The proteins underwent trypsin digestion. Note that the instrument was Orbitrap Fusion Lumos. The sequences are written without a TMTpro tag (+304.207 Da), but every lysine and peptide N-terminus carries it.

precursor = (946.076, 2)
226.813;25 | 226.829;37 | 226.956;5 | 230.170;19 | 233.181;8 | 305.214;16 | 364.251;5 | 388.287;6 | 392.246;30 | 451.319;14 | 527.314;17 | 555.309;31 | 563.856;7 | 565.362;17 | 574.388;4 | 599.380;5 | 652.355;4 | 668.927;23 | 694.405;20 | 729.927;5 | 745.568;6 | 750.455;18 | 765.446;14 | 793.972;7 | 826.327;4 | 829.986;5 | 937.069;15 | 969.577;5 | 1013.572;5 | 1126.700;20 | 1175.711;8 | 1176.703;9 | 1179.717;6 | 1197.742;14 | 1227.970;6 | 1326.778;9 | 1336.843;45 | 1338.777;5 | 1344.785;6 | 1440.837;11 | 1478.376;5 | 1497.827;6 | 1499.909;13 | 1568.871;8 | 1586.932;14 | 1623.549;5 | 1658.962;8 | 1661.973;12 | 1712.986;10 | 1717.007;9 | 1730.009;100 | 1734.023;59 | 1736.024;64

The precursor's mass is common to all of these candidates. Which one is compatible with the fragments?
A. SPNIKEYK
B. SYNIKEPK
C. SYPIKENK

SYPIKENK (C). Matched b and y ions stand at 6 for A, 8 for B and 17 for C.

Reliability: 0.99
What each peak is:
intact tag 305.21
a1 364.25
b1 392.25
y1 451.32
a2 527.31
b2 555.31
y4^2 563.86
y2 565.36
b5^2 599.38
b3 652.36
y6^2 668.93
y3 694.41
y7^2 750.46
b4 765.45
precursor-H2O^2 937.07
y4 1126.70
b5 1197.74
b6 1326.78
y6 1336.84
b7 1440.84
y7 1499.91